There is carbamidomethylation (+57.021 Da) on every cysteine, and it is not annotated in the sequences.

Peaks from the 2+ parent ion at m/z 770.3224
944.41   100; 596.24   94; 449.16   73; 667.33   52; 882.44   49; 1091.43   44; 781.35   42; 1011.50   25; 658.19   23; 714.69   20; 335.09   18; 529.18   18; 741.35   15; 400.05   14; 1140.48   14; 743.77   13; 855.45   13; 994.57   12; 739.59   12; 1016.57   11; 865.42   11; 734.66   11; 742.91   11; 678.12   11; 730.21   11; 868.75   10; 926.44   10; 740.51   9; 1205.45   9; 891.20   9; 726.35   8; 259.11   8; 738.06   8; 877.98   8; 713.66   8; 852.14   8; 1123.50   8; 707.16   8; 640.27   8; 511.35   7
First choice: (fo)-ELEEETNAFNCR
Conf.: fairly high, 90%
Elemental formula: C62H94N18O26S
Theoretical neutral mass: 1538.6307 Da
Mass error: -0.3 ppm
Cleavages seen: 8 of 11
Order not shown by the fragments: E1-E3, C11-R12
Annotation:
| m/z | ion |
|---|---|
| 335.09 | y2+ |
| 449.16 | y3+ |
| 596.24 | y4+ |
| 667.33 | y5+ |
| 781.35 | y6+ |
| 882.44 | y7+ |
| 1011.50 | y8+ |
| 1140.48 | y9+ |
| 400.05 | b3+ |
| 529.18 | b4+ |
| 658.19 | b5+ |
| 944.41 | b8+ |
| 1091.43 | b9+ |
| 1205.45 | b10+ |
| 865.42 | y7-NH3+ |
| 1123.50 | y9-NH3+ |
| 511.35 | b4-H2O+ |
| 640.27 | b5-H2O+ |
| 741.35 | b6-H2O+ |
| 926.44 | b8-H2O+ |

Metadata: organism=Rattus norvegicus. Sample details: material: brain membranes; extract: affinity purified protein complexes, in-gel tryptic digest. Proteins were digested with trypsin. Instrument = LTQ Orbitrap Elite. Fragment m/z values are accurate only to about 0.5.